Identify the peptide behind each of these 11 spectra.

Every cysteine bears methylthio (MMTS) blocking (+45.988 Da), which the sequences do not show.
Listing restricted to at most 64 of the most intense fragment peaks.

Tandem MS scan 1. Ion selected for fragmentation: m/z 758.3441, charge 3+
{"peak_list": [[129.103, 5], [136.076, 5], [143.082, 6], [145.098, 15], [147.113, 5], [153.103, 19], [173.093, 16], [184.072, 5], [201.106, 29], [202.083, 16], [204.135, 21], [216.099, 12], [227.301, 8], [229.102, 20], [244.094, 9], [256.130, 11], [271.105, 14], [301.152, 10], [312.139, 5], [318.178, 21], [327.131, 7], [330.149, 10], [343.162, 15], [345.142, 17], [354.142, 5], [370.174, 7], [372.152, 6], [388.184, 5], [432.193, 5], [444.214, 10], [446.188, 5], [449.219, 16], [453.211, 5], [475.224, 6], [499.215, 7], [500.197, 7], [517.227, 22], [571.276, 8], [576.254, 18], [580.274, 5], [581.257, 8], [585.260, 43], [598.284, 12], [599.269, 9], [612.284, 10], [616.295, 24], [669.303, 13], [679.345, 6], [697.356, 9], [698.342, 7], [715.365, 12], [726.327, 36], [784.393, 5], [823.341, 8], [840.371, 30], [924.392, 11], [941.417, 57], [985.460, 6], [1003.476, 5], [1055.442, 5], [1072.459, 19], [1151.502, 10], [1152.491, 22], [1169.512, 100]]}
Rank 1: ATTNEVVSNSTPMTNGGYMNGK - 99%
PTMs: none | Molecular formula: C92H149N27O36S2 | Calculated monoisotopic mass: 2272.0100 Da | Precursor error: +0.2 ppm | Neutral mass: 2272.010 Da
Assignments:
129.103  y(1)-H2O
136.076  immonium Y
145.098  a(2)
147.113  y(1)
173.093  b(2)
184.072  internal-SN-H2O
201.106  internal-PM-CO
202.083  internal-SN
204.135  y(2)
216.099  internal-TN
229.102  internal-PM
244.094  internal-NE
256.130  b(3)-H2O
301.152  y(3)-NH3
312.139  internal-TPM-H2O
318.178  y(3)
327.131  internal-TNE-H2O
330.149  internal-TPM
343.162  internal-NEV
345.142  internal-TNE
370.174  b(4)-H2O
388.184  b(4)
432.193  y(4)-NH3
444.214  internal-TNEV
446.188  internal-TTNE
449.219  y(4)
499.215  b(5)-H2O
500.197  b(5)-NH3
517.227  b(5)
576.254  y(11)-H2O^2+
585.260  y(11)^2+
598.284  b(6)-H2O
599.269  b(6)-NH3
612.284  y(5)
616.295  b(6)
669.303  y(6)
697.356  b(7)-H2O
698.342  b(7)-NH3
715.365  b(7)
726.327  y(7)
784.393  b(8)-H2O
823.341  y(8)-NH3
840.371  y(8)
924.392  y(9)-NH3
941.417  y(9)
985.460  b(10)-H2O
1003.476  b(10)
1055.442  y(10)-NH3
1072.459  y(10)
1151.502  y(11)-H2O
1152.491  y(11)-NH3
1169.512  y(11)

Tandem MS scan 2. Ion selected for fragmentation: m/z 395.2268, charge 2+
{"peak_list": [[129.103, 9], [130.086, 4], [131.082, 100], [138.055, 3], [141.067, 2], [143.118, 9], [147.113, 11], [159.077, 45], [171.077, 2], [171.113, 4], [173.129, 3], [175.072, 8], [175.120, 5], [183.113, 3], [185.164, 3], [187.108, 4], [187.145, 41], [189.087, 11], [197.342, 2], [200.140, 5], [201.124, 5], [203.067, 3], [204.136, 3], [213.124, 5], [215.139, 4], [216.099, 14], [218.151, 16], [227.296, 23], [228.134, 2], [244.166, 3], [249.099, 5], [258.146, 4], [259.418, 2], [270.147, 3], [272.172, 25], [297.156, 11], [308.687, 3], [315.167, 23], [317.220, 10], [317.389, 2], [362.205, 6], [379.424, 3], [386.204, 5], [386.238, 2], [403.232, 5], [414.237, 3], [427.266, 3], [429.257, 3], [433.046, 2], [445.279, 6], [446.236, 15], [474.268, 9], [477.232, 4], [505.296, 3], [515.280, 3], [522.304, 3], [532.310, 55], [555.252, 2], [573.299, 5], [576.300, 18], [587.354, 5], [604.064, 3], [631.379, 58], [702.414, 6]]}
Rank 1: SAVSQVAK - 99%
PTMs: none | Molecular formula: C33H60N10O12 | Calculated monoisotopic mass: 788.4392 Da | Precursor error: -0.2 ppm | Neutral mass: 788.439 Da
Assignments:
129.103  y(1)-H2O
130.086  y(1)-NH3
131.082  a(2)
141.067  b(2)-H2O
143.118  internal-AV-CO
147.113  y(1)
159.077  b(2)
171.113  internal-AV
187.108  internal-VS
200.140  y(2)-H2O
201.124  y(2)-NH3
216.099  internal-SQ
218.151  y(2)
228.134  internal-QV
258.146  b(3)
297.156  internal-VSQ-H2O
315.167  internal-VSQ
317.220  y(3)
386.204  internal-AVSQ
414.237  internal-VSQV
427.266  y(4)-H2O
445.279  y(4)
515.280  y(5)-NH3
532.310  y(5)
631.379  y(6)
702.414  y(7)

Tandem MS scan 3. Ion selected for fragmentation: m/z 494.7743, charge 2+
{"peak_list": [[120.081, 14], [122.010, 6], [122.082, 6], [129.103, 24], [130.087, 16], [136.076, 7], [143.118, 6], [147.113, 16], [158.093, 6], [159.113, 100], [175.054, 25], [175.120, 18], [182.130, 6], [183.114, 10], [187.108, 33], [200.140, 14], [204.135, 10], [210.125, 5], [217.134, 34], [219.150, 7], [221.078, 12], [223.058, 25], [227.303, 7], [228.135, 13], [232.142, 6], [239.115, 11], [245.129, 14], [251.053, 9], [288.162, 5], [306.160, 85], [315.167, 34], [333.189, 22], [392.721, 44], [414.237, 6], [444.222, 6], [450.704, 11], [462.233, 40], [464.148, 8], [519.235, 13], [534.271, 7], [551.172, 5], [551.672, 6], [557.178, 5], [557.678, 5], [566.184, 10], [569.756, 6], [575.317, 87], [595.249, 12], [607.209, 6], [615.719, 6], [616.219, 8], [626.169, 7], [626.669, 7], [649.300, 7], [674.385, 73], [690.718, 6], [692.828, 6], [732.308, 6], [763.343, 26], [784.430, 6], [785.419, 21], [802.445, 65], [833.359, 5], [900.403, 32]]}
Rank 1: SVQVIETGR - 99%
PTMs: none | Molecular formula: C41H73N13O15 | Calculated monoisotopic mass: 987.5349 Da | Precursor error: -0.9 ppm | Neutral mass: 987.534 Da
Assignments:
158.093  y(1)-NH3
159.113  a(2)
175.120  y(1)
187.108  b(2)
200.140  internal-VQ-CO
228.135  internal-VQ
232.142  y(2)
288.162  y(5)^2+
315.167  b(3)
333.189  y(3)
392.721  y(7)-H2O^2+
414.237  b(4)
444.222  y(4)-H2O
462.233  y(4)
575.317  y(5)
674.385  y(6)
784.430  y(7)-H2O
785.419  y(7)-NH3
802.445  y(7)

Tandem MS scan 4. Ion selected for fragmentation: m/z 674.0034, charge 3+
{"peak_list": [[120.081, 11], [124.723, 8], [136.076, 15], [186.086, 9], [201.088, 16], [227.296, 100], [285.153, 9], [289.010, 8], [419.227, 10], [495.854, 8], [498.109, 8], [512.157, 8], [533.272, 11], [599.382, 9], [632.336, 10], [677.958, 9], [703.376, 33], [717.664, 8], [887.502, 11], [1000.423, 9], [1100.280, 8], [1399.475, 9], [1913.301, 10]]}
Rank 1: AEMTLDETLEALGLNANSK - 90%
PTMs: none | Molecular formula: C84H142N22O33S | Calculated monoisotopic mass: 2018.9830 Da | Precursor error: +2.6 ppm | Neutral mass: 2018.988 Da
Assignments:
201.088  b(2)
419.227  y(4)
533.272  y(5)
703.376  y(7)
887.502  y(9)

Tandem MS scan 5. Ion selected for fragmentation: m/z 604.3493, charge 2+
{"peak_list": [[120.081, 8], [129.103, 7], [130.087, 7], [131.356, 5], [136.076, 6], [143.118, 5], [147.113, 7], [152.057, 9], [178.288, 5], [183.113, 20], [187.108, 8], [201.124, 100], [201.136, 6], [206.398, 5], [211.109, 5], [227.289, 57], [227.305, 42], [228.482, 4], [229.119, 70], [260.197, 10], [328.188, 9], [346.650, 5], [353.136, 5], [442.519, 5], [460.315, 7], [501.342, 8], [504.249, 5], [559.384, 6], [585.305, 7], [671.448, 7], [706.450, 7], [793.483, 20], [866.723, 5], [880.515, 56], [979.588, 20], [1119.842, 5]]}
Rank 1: DLVSSFVSILK - 99%
PTMs: none | Molecular formula: C56H94N12O17 | Calculated monoisotopic mass: 1206.6860 Da | Precursor error: -1.6 ppm | Neutral mass: 1206.684 Da
Assignments:
120.081  immonium F
129.103  y(1)-H2O
130.087  y(1)-NH3
147.113  y(1)
187.108  internal-VS
201.124  a(2)
211.109  b(2)-H2O
229.119  b(2)
260.197  y(2)
328.188  b(3)
460.315  y(4)
559.384  y(5)
706.450  y(6)
793.483  y(7)
880.515  y(8)
979.588  y(9)

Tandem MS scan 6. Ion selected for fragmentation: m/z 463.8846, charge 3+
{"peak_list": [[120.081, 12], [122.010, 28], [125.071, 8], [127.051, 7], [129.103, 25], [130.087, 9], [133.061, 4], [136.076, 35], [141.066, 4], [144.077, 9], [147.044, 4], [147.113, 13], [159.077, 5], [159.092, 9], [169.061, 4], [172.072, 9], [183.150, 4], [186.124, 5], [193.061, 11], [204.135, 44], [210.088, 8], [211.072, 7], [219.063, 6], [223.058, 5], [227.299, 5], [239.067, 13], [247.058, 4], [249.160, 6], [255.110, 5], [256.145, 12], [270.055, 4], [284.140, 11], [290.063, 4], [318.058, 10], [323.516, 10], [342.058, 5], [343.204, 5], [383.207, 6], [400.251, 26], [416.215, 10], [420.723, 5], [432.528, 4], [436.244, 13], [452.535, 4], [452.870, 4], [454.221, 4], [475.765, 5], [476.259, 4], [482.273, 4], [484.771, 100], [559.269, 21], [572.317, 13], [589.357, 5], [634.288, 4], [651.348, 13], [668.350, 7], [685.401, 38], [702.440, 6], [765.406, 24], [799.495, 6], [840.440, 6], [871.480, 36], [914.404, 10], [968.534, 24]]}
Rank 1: NGTCPWLRPDGK - 99%
PTMs: only the fixed ones | Molecular formula: C59H92N18O17S2 | Calculated monoisotopic mass: 1388.6329 Da | Precursor error: -0.7 ppm | Source protein: S-adenosylmethionine synthase 4 (METK4, Q9LUT2) | Neutral mass: 1388.632 Da
Assignments:
129.103  y(1)-H2O
130.087  y(1)-NH3
141.066  internal-GT-H2O
144.077  a(2)
147.113  y(1)
159.077  internal-GT
159.092  immonium W
172.072  b(2)
186.124  y(2)-H2O
204.135  y(2)
219.063  internal-CP-CO
247.058  internal-CP
255.110  b(3)-H2O
256.145  internal-PW-CO
284.140  internal-PW
343.204  y(6)^2+
416.215  y(4)
436.244  y(7)^2+
475.765  y(8)-H2O^2+
476.259  y(8)-NH3^2+
482.273  internal-LRPD
484.771  y(8)^2+
559.269  y(9)^2+
572.317  y(5)
685.401  y(6)
765.406  internal-PWLRPD
871.480  y(7)
968.534  y(8)

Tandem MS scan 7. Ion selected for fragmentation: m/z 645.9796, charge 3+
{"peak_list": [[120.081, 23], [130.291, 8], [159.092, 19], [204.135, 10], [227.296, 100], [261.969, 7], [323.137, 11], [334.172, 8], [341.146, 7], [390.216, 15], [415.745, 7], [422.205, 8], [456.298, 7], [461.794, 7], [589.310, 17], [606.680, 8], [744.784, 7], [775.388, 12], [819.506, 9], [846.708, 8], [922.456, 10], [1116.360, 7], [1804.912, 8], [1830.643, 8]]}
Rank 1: EAASVLDEAQFWAQWGK - 90%
PTMs: none | Molecular formula: C89H126N22O27 | Calculated monoisotopic mass: 1934.9163 Da | Precursor error: +0.4 ppm | Neutral mass: 1934.917 Da
Assignments:
120.081  immonium F
159.092  immonium W
204.135  y(2)
341.146  b(4)-H2O
390.216  y(3)
589.310  y(5)
775.388  y(6)
922.456  y(7)

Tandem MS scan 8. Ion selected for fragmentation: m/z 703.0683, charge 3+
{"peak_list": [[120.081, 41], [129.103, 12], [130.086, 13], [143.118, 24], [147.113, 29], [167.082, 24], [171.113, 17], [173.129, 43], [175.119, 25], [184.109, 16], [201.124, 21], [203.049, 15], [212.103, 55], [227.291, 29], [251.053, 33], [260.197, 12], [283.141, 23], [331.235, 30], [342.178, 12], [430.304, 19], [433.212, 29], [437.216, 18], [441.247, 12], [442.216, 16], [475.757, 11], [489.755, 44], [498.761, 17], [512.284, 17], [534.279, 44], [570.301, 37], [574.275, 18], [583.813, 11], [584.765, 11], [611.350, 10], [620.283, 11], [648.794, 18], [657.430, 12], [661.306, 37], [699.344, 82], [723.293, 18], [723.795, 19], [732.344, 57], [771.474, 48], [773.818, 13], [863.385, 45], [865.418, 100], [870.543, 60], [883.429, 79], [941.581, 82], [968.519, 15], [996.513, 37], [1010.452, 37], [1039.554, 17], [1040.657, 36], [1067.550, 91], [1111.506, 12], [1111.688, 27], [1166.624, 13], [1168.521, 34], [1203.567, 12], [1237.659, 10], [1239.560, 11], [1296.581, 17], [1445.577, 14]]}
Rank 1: RNLADEPSLAVAVNNLVALK - 99%
PTMs: none | Molecular formula: C92H159N27O29 | Calculated monoisotopic mass: 2106.1797 Da | Precursor error: +1.6 ppm | Neutral mass: 2106.183 Da
Assignments:
129.103  y(1)-H2O
130.086  y(1)-NH3
143.118  internal-AV-CO
147.113  y(1)
171.113  internal-AV
173.129  internal-SL-CO
184.109  b(3)-NH3^2+
201.124  internal-SL
260.197  y(2)
331.235  y(3)
342.178  internal-NNL
430.304  y(4)
433.212  b(8)-H2O^2+
441.247  internal-VNNL
442.216  b(8)^2+
489.755  b(9)-H2O^2+
498.761  b(9)^2+
534.279  b(10)^2+
570.301  b(5)
583.813  b(11)^2+
657.430  y(6)
699.344  b(6)
771.474  y(7)
865.418  b(8)-H2O
870.543  y(8)
883.429  b(8)
941.581  y(9)
968.519  a(9)
996.513  b(9)
1039.554  a(10)
1040.657  y(10)
1067.550  b(10)
1111.688  y(11)
1166.624  b(11)
1237.659  b(12)

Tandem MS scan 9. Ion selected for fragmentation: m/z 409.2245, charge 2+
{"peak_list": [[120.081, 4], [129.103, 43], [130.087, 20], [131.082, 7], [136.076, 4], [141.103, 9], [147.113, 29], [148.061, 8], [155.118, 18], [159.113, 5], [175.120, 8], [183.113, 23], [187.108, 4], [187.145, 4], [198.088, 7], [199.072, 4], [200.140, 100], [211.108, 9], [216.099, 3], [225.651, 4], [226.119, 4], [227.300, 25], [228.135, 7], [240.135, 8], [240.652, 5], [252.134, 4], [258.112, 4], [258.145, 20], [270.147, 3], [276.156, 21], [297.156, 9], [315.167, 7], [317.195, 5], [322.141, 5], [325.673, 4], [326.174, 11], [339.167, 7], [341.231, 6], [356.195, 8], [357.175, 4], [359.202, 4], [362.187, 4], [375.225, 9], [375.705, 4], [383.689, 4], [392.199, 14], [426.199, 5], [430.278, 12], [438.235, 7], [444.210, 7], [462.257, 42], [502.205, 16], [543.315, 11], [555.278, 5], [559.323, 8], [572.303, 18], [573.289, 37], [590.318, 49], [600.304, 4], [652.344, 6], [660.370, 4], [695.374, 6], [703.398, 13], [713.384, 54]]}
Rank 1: NLQSVEK - 99%
PTMs: none | Molecular formula: C34H60N10O13 | Calculated monoisotopic mass: 816.4341 Da | Precursor error: +0.4 ppm | Neutral mass: 816.434 Da
Assignments:
129.103  y(1)-H2O
130.087  y(1)-NH3
147.113  y(1)
159.113  internal-SV-CO
187.108  internal-SV
198.088  internal-QS-H2O
200.140  a(2)
211.108  b(2)-NH3
216.099  internal-QS
228.135  b(2)
258.145  y(2)-H2O
276.156  y(2)
297.156  internal-QSV-H2O
315.167  internal-QSV
339.167  b(3)-NH3
356.195  b(3)
375.225  y(3)
426.199  b(4)-NH3
444.210  internal-QSVE
462.257  y(4)
572.303  y(5)-H2O
573.289  y(5)-NH3
590.318  y(5)
703.398  y(6)

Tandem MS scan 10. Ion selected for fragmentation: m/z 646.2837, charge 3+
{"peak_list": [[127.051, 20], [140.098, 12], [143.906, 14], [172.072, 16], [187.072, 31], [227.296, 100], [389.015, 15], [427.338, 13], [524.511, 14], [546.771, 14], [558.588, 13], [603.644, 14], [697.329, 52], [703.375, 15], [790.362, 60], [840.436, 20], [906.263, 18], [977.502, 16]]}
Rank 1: GGGGEGEVSDDHHQTQQAK - 90%
PTMs: none | Molecular formula: C76H117N27O33 | Calculated monoisotopic mass: 1935.8307 Da | Precursor error: -0.7 ppm | Neutral mass: 1935.829 Da
Assignments:
172.072  b(3)
187.072  internal-GE
546.771  y(9)^2+
697.329  y(12)^2+
703.375  y(6)
790.362  y(14)^2+
840.436  y(7)
977.502  y(8)

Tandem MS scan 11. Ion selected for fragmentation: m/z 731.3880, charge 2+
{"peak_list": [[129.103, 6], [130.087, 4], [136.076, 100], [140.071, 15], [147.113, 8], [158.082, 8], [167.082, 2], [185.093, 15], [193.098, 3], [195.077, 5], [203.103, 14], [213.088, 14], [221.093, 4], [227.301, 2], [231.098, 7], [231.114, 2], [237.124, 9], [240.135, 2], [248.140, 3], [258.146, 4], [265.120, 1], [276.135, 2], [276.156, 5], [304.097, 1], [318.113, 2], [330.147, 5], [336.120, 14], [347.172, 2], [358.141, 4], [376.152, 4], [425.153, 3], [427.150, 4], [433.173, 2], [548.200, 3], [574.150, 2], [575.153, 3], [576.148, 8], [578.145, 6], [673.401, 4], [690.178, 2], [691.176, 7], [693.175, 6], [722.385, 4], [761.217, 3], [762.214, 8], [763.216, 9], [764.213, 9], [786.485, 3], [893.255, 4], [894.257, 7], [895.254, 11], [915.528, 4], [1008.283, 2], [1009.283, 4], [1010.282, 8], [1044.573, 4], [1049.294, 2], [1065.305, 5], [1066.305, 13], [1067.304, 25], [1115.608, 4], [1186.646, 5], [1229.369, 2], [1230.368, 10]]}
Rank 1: QFAAEEISAQVLR - 90%
PTMs: none | Molecular formula: C64H104N18O21 | Calculated monoisotopic mass: 1460.7623 Da | Precursor error: -0.6 ppm | Neutral mass: 1460.761 Da
Assignments:
248.140  a(2)
276.135  b(2)
330.147  b(3)-NH3
347.172  b(3)
673.401  y(6)
722.385  parent-H2O^2+
786.485  y(7)
915.528  y(8)
1044.573  y(9)
1115.608  y(10)
1186.646  y(11)

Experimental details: In terms of species, the sample is from Arabidopsis thaliana. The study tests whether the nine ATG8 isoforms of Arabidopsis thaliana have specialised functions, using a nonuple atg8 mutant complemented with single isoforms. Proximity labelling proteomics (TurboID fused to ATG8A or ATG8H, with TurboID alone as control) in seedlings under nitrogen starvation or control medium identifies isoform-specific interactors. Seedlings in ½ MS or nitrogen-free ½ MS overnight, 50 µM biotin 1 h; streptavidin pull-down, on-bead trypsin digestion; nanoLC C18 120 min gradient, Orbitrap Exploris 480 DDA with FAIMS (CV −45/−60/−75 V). Conditions of this sample: strain: Col-0; material: seedlings, 7-day-old; extract: streptavidin pull-down of biotinylated proteins, on-bead trypsin digest. Protein cleavage by trypsin. Setup: Orbitrap Exploris 480, HCD.